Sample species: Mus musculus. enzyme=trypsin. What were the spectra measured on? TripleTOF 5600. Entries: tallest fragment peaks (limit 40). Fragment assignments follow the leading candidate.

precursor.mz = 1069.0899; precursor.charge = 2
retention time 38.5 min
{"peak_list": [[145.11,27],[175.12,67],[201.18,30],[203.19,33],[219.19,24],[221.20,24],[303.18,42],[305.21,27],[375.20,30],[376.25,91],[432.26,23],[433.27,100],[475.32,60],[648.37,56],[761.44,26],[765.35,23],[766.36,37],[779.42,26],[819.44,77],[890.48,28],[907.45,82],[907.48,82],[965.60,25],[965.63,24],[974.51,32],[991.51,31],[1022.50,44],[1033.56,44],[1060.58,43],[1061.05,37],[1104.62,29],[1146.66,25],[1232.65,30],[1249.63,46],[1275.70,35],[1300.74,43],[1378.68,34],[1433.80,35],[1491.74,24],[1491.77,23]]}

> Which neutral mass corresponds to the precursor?
2136.165 Da, which is the difference m/z − 1.00728 multiplied by 2.

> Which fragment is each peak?
b1 at 376.25, y7 at 819.44, y1 at 175.12, b2 at 475.32, y9 at 1033.56, p-NH3^2 at 1060.58, b10-H2O at 1300.74, y11 at 1275.70, b7-NH3 at 974.51, y3 at 375.20, b8 at 1104.62, y10 at 1146.66

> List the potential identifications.
(itraq8)-AVTQSAEITIPVTFEAR
Assignment confidence: 0.99
Probable second peptide in the scan: (itraq8)-QTNLENLDQAFSVAER [z=2] - b3 at 648.37, b5 at 890.48, b8 at 1232.65, y13 at 1491.74